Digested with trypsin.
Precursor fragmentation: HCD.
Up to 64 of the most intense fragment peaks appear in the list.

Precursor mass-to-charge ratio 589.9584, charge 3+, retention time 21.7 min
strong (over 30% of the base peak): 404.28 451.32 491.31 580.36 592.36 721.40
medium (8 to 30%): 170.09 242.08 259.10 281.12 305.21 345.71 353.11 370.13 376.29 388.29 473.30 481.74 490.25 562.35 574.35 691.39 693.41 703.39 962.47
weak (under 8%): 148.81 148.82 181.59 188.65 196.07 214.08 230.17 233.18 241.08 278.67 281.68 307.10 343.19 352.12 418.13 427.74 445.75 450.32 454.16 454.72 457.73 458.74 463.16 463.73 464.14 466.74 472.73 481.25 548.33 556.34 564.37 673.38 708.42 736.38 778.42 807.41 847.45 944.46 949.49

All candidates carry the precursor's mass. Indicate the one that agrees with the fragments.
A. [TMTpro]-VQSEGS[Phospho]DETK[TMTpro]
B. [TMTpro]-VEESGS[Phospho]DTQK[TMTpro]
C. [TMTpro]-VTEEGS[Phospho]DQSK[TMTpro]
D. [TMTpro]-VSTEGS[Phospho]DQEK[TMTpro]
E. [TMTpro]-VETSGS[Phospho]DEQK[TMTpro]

Candidate D.

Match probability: 99%
Annotation:
ion	m/z
y1	451.32
y2	580.36
y3	708.42
b1	404.28
b2	491.31
b3	592.36
b4	721.40
b5	778.42
y2-H2O	562.35
y2-H2O++	281.68
y3-NH3	691.39
y3-H2O++	345.71
y6-H3PO4	949.49
b2-H2O	473.30
b3-H2O	574.35
b4-H2O	703.39
b6-H3PO4	847.45
b7-H3PO4	962.47
a1	376.29
a3	564.37
a4	693.41
cleaved tag	305.21